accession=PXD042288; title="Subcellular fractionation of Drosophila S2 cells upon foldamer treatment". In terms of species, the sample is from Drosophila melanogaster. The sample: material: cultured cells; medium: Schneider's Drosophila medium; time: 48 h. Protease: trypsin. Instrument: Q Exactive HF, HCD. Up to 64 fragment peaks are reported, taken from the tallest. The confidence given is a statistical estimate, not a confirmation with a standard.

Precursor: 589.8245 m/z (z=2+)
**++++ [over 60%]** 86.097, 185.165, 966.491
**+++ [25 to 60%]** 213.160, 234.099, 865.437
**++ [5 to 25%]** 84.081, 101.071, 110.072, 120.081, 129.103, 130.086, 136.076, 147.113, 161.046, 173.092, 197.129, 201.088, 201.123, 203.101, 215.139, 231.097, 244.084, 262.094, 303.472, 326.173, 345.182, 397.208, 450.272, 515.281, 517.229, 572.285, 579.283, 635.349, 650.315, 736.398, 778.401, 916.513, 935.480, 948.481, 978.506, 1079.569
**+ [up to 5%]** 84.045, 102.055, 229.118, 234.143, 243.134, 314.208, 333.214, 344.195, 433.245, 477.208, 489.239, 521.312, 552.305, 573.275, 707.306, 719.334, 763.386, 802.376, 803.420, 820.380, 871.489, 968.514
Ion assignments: 147.113 [y1], 450.272 [y3], 521.312 [y4], 635.349 [y5], 736.398 [y6], 865.437 [y7], 966.491 [y8], 1079.569 [y9], 213.160 [b2], 314.208 [b3], 129.103 [y1-H2O], 130.086 [y1-NH3], 433.245 [y3-NH3], 948.481 [y8-H2O], 185.165 [a2], 197.129 [int(IT-H2O)], 203.101 [int(TE-CO)], 215.139 [int(IT)], 231.097 [int(TE)], 477.208 [int(TNAW(+3.99))], 84.045 [imm. E-H2O], 84.081 [imm. K-NH3], 86.097 [imm. L/I], 102.055 [imm. E]
Candidate: VITETNAW(+3.99)LK (confidence 0.90)
PTMs: oxidation to kynurenine on W8; Formula: C53H87N13O17; Calculated monoisotopic mass: 1177.6343 Da; Explained intensity: 59%; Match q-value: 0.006; Observed mass: 1177.634 Da; Order not fixed by the main ion series: W8-L9